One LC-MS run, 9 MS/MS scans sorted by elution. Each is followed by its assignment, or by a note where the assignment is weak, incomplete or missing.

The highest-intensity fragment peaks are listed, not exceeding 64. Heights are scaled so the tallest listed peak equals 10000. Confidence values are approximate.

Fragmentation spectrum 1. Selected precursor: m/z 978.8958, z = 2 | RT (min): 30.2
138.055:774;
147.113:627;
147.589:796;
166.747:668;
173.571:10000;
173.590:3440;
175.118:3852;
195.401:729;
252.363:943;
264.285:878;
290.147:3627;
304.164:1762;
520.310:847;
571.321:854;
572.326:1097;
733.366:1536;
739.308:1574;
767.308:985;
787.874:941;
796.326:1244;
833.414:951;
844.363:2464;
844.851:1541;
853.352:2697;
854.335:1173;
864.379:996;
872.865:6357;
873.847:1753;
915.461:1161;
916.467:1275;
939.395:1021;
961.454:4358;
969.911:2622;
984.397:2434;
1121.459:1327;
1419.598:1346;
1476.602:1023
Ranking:
#1 PDGPGGGPGGSHMGGNYGDDR, probability 99%
Explained intensity: 44%
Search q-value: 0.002
Observed mass: 1955.777 Da
Peak annotations: y_19^2 (872.865) | y_1 (175.118) | y_2 (290.147) | y_8 (853.352) | parent-H2O^2 (969.911) | y_18^2 (844.363) | y_9 (984.397) | y_6 (739.308) | y_14 (1419.598) | y_10 (1121.459) | y_7 (796.326) | y_15 (1476.602) | y_16^2 (767.308)

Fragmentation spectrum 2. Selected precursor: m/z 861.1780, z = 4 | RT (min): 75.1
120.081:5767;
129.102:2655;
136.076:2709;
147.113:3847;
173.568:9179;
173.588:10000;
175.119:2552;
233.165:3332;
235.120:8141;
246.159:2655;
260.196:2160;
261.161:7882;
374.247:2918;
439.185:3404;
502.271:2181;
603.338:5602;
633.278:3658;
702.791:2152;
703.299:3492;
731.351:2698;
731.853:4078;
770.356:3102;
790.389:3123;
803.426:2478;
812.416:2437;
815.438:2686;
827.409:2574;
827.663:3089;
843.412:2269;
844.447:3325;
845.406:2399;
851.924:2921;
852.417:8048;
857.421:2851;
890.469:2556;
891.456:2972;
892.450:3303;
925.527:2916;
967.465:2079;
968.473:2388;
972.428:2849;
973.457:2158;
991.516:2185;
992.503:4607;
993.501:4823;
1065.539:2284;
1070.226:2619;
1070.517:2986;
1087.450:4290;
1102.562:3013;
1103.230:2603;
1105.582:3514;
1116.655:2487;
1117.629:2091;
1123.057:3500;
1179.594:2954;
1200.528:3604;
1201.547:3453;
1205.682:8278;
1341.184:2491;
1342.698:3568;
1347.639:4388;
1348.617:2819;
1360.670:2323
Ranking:
#1 HPPEN[Deamidated]GKPNILNC[Methylthio]YVTQFHPPHIEIQMLK, probability 35%
#2 HPPENGKPNILN[Deamidated]C[Methylthio]YVTQFHPPHIEIQMLK, probability 10%
#3 HPPENGKPNILNC[Methylthio]YVTQ[Deamidated]FHPPHIEIQMLK, probability 5%
Observed mass: 3440.683 Da
Peak annotations under the best match: y_10 (1205.682) | b_2 (235.120) | imm(F) (120.081) | y_10^2 (603.338) | y_1 (147.113) | imm(Y) (136.076) | y_1-H2O (129.102) | y_22^2 (1341.184) | y_17^2 (1065.539) | y_4-NH3 (502.271) | y_2 (260.196)

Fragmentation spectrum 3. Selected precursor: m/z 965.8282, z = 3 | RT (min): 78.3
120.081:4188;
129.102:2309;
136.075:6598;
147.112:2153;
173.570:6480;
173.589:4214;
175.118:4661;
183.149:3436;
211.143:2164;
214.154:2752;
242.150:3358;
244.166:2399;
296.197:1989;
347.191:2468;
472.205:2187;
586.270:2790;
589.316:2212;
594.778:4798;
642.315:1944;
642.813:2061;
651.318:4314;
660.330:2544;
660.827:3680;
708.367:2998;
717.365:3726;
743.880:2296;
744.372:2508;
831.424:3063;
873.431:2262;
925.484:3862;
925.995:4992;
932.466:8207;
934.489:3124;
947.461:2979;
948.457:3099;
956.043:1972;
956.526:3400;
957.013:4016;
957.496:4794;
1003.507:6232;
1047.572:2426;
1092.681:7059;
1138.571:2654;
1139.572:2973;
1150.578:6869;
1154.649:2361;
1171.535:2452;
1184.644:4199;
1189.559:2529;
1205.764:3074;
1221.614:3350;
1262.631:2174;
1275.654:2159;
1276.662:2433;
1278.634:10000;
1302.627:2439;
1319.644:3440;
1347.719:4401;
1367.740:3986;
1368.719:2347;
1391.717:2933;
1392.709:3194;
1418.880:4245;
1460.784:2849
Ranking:
#1 QIYYAGHSQGTLIALGAFATNQELAEK picked at isotope +1, probability 99%
Explained intensity: 43%
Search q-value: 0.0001
Observed mass: 2894.463 Da (M+1 peak)
Peak annotations: y_12 (1278.634) | y_8 (932.466) | y_10 (1150.578) | imm(Y) (136.075) | y_9 (1003.507) | b_11-H2O^2 (594.778) | b_12-H2O^2 (651.318) | imm(F) (120.081) | y_6 (717.365) | b_12^2 13C (660.827) | b_12 (1319.644) | b_2 (242.150) | y_11 (1221.614) | y_13 13C (1392.709) | y_7 (831.424) | y_13 (1391.717) | a_2 (214.154) | b_12^2 (660.330) | y_3 (347.191) | b_12-NH3 (1302.627) | y_1-H2O (129.102) | b_14-NH3^2 (743.880) | y_5 (589.316) | y_1 (147.112)

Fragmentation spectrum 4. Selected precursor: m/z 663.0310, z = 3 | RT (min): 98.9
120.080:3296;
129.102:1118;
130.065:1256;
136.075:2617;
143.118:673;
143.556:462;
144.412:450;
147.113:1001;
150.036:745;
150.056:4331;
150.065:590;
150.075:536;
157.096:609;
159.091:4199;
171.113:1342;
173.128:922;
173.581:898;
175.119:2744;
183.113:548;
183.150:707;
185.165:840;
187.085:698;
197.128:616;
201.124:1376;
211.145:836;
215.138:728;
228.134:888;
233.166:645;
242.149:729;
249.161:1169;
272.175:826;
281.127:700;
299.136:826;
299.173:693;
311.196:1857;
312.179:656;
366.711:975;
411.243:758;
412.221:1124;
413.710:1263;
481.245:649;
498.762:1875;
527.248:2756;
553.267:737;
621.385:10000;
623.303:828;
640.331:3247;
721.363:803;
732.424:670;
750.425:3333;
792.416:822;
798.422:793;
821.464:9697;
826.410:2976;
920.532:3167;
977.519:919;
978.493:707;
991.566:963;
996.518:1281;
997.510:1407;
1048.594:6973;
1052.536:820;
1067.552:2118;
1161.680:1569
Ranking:
#1 PSNIDIWLGAVAEPLVHR, probability 99%
Explained intensity: 66%
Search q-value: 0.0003
Observed mass: 1986.071 Da
Peak annotations: y_5 (621.385) | y_7 (821.464) | y_10 (1048.594) | imm(W) (159.091) | y_6 (750.425) | b_6 (640.331) | y_8 (920.532) | b_7 (826.410) | b_5 (527.248) | y_1 (175.119) | b_10 (1067.552) | y_5^2 (311.196) | y_11 (1161.680) | int. LG (171.113) | b_9 (996.518) | b_4 (412.221) | y_6-H2O^2 (366.711) | y_9 (991.566) | int. NI (228.134) | int. PL (211.145) | b_6-NH3 (623.303) | b_3 (299.136) | y_3 (411.243) | int. LGA (242.149) | int. PL-CO (183.150) | b_3-H2O (281.127) | int. GAVA (299.173) | int. LG-CO (143.118) | y_6-H2O (732.424) | y_2 (312.179) | a_2 (157.096)

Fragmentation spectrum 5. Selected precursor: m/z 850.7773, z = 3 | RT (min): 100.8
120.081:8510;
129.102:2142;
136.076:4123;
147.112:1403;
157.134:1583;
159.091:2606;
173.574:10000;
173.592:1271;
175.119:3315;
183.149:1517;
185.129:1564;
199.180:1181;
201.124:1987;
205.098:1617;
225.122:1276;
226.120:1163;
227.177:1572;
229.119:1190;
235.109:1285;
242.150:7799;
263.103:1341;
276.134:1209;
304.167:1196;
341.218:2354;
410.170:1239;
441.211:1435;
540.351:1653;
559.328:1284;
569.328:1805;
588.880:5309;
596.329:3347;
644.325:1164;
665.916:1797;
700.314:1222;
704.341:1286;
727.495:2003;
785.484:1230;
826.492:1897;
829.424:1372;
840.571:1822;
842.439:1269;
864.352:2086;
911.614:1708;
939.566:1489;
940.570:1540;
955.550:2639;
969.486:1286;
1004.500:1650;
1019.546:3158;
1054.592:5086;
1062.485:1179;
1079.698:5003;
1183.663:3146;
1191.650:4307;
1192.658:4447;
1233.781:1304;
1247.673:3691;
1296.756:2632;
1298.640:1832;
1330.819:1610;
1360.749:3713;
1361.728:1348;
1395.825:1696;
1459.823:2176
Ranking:
#1 LAGTGLC[Methylthio]SDPEEPGPPAAIIVNLLR picked at isotope +1, probability 90%
Explained intensity: 27%
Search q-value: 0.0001
Observed mass: 2549.310 Da (M+1 peak)
Peak annotations: b_3 (242.150) | y_11^2 (588.880) | y_10 (1079.698) | y_1 (175.119) | int. NLL (341.218) | b_9 (864.352) | y_6 (727.495) | y_7 (840.571) | y_13^2 (665.916) | y_8 (911.614) | y_10^2 (540.351) | y_13 (1330.819) | a_2 (157.134) | b_2 (185.129) | y_12 (1233.781)

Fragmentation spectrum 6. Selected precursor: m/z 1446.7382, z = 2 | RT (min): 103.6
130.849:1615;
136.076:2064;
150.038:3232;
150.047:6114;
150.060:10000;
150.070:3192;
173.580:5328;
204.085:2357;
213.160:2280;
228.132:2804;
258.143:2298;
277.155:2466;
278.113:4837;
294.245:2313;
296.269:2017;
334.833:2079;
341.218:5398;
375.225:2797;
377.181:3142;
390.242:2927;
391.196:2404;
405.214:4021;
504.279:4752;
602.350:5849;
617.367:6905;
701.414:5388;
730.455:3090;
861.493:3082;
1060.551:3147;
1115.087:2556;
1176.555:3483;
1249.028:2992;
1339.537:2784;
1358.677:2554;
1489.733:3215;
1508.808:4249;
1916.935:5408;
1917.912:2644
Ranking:
#1 LVQYLLMNPTNDGGQ[Deamidated]WDMLVNIVEK picked at isotope +1, probability 65%
#2 LVQYLLMNPTNDGGQWDMLVNIVEK picked at isotope +2, probability 15%
#3 LVQYLLMNPTN[Deamidated]DGGQWDMLVNIVEK picked at isotope +1, probability 10%
Either deamidation, or the instrument picked a heavier isotope.
Observed mass: 2891.462 Da (M+1 peak)
Peak annotations under the best match: b_5 (617.367) | y_5 (602.350) | y_17 (1916.935) | b_3 (341.218) | y_6 (701.414) | b_4 (504.279) | int. QYL (405.214) | y_13 (1489.733) | y_9 (1060.551) | b_6 (730.455) | b_7 (861.493) | y_3 (375.225) | y_11-NH3 (1358.677) | int. YL (277.155) | int. VQY (391.196) | y_2-H2O (258.143) | b_2 (213.160) | imm(Y) (136.076)

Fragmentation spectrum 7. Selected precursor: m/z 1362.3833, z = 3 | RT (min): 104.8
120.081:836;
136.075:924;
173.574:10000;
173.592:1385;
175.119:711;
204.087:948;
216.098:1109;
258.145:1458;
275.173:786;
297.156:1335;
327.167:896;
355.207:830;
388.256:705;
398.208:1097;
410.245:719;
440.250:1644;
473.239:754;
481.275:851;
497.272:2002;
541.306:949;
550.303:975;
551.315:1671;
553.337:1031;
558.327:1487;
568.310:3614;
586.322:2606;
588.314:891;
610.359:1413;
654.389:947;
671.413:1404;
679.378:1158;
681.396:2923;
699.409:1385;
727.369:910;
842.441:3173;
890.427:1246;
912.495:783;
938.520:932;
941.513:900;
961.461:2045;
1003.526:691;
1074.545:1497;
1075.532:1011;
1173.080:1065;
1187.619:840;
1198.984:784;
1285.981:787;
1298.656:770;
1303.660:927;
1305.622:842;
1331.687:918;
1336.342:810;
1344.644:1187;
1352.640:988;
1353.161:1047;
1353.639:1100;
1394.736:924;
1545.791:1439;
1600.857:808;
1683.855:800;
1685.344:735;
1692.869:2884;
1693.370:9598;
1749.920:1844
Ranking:
#1 GASLSGLLPAQTSLEYALLDAVTQQEKDELVYQYLQK picked at isotope +2, probability 85%
Explained intensity: 44%
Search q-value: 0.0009
Observed mass: 4084.128 Da (M+2 peak)
Peak annotations: y_29^2 13C (1693.370) | b_7-H2O (568.310) | y_6 (842.441) | b_8-H2O (681.396) | y_29^2 (1692.869) | b_7 (586.322) | y_4 (551.315) | a_7 (558.327) | y_2-NH3 (258.145) | a_8 (671.413) | b_8 (699.409) | int. PAQ (297.156) | y_5 (679.378) | b_3 (216.098) | b_5-H2O (398.208) | imm(Y) (136.075) | y_7 (941.513) | y_13 (1683.855) | y_2 (275.173) | y_10 (1298.656) | b_6 (473.239) | y_3 (388.256)

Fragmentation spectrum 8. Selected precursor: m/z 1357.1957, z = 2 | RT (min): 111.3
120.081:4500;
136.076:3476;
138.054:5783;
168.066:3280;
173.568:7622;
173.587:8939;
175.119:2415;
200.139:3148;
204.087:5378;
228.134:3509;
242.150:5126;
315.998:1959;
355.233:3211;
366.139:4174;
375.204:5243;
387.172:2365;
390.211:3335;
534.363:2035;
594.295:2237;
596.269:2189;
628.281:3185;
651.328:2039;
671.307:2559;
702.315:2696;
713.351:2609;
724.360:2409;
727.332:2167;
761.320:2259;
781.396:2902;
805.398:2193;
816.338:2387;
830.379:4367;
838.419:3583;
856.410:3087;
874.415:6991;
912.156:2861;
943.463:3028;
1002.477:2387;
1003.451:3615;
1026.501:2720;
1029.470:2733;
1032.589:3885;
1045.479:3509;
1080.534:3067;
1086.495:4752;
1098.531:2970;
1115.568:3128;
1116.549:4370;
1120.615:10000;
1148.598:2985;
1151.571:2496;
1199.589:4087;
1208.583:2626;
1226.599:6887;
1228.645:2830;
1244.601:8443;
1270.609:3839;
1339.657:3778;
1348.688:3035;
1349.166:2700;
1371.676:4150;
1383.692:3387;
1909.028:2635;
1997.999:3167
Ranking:
#1 YGQVTPLEIDILYQLADLYN[Deamidated]ASGR, probability 65%
#2 MQVTMALASLVGKAPDFNEEHLRR, probability 10%
The evidence is split between these peptides.
Observed mass: 2712.377 Da
Peak annotations under the best match: b_10 (1116.549) | y_12 (1371.676) | imm(Y) (136.076) | y_4 (390.211) | y_10 (1080.534) | parent-NH3^2 (1348.688) | b_10-H2O (1098.531) | y_7 (781.396) | y_11 (1208.583) | y_1 (175.119)

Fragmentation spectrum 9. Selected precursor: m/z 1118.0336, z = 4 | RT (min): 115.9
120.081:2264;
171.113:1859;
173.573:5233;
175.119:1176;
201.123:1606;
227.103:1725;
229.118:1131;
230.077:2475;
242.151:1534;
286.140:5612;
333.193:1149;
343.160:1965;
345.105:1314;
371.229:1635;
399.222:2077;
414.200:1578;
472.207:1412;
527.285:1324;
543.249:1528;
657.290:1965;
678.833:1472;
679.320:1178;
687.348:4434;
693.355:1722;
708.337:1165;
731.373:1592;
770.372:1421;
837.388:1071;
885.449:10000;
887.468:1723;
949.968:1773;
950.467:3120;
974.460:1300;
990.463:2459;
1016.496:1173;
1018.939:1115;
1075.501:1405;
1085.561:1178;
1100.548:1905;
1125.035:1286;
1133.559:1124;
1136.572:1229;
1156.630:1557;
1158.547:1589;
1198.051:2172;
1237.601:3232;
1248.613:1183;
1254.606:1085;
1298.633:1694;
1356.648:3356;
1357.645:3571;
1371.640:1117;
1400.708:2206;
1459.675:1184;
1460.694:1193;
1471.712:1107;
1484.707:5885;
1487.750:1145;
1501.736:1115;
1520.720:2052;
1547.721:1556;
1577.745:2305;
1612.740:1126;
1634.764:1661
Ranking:
#1 GLDLQGFLNDLENAPEFSIFVLHAC[Methylthio]AHNPTGTDPTPEQWK picked at isotope +1, probability 70%
#2 GLDLQGFLN[Deamidated]DLENAPEFSIFVLHAC[Methylthio]AHNPTGTDPTPEQWK, probability 10%
#3 GLDLQGFLNDLEN[Deamidated]APEFSIFVLHAC[Methylthio]AHNPTGTDPTPEQWK, probability 10%
Either deamidation, or the instrument picked a heavier isotope.
Observed mass: 4468.105 Da (M+1 peak)
Peak annotations under the best match: y_7 (885.449) | y_26^2 (1484.707) | b_3 (286.140) | y_5 (687.348) | y_12 13C (1357.645) | y_12 (1356.648) | int. ND (230.077) | imm(F) (120.081) | y_21^2 (1198.051) | b_4 (399.222) | int. LND (343.160) | b_2 (171.113) | int. PE (227.103) | b_12-NH3 (1298.633) | a_4 (371.229) | int. SI (201.123) | b_7 (731.373) | y_10 (1158.547) | int. DLQG (414.200) | b_28-H2O^2 (1547.721) | int. LQ (242.151) | y_12^2 (678.833) | int. NDLE (472.207) | b_5 (527.285) | y_2 (333.193) | int. LD (229.118) | y_24^2 (1371.640) | y_22^2 (1254.606)

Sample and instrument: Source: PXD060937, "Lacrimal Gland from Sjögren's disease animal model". Derived from Mus musculus. The study compares the lacrimal gland proteome of a mouse model of Sjögren's disease and aqueous-deficient dry eye with wild-type control mice. Lacrimal glands from 38-week-old male NOD-derived NOR/LtJ mice and age- and sex-matched BALB/c controls were analysed by label-free quantitative proteomics. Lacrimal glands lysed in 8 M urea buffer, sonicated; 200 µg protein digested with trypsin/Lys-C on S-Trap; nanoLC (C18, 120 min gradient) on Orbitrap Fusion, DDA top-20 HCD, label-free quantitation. Recorded for this sample: material: lacrimal gland; strain: NOR/LtJ (NOD-derived); health: Sjögren's disease model (dry eye); time: 38 weeks of age; extract: urea lysate, S-Trap tryptic digest. The sample was digested using trypsin. The peptide ions were fragmented by HCD; the mass spectrometer was Orbitrap Fusion ETD.